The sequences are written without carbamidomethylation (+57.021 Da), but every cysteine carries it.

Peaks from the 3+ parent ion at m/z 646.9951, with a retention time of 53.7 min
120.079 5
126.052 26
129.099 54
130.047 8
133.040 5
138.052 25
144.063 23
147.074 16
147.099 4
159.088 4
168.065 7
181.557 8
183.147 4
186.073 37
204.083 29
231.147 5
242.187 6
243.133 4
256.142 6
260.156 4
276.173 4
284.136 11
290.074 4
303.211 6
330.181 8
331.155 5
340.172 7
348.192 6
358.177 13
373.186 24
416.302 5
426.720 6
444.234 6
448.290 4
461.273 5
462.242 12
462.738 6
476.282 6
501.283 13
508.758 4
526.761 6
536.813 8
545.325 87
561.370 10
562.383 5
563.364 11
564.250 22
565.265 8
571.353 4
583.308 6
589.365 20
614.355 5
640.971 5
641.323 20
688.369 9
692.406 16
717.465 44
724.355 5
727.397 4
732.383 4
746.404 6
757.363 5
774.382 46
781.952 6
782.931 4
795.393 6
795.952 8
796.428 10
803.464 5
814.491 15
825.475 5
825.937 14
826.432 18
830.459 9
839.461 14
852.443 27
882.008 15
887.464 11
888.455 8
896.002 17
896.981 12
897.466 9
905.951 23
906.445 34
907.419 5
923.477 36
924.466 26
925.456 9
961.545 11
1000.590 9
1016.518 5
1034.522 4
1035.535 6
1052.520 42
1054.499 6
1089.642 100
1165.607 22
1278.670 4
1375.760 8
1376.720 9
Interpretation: KCSTSPLLEACEFLRK
Match confidence: 0.99
Formula: C83H139N23O26S2
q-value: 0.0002
Source protein: Lactotransferrin (LTF, P02788)
Residues: 695-710
Taxon: Homo sapiens
Measured neutral mass: 1937.963 Da
Identified fragments:
* 303.21 = y2
* 416.30 = y3
* 563.36 = y4
* 692.41 = y5
* 852.44 = y6
* 426.72 = y6^2
* 923.48 = y7
* 462.24 = y7^2
* 1052.52 = y8
* 526.76 = y8^2
* 1165.61 = y9
* 583.31 = y9^2
* 1278.67 = y10
* 1375.76 = y11
* 688.37 = y11^2
* 825.94 = y14^2
* 905.95 = y15^2
* 564.25 = b5
* 331.16 = b6^2
* 774.38 = b7
* 887.46 = b8
* 444.23 = b8^2
* 1016.52 = b9
* 508.76 = b9^2
* 906.45 = y7-NH3
* 1034.52 = y8-H2O
* 757.36 = b7-NH3
* 641.32 = p-NH3^3
* 120.08 = immonium F
* 826.43 = y14^2+i

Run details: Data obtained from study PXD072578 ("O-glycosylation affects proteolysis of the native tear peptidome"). The biological source of the sample is Homo sapiens. Sample conditions: material: tear fluid; extract: endogenous peptides (10 kDa filtrate). Protease: none. Spectra from Orbitrap Eclipse, fragmentation method HCD.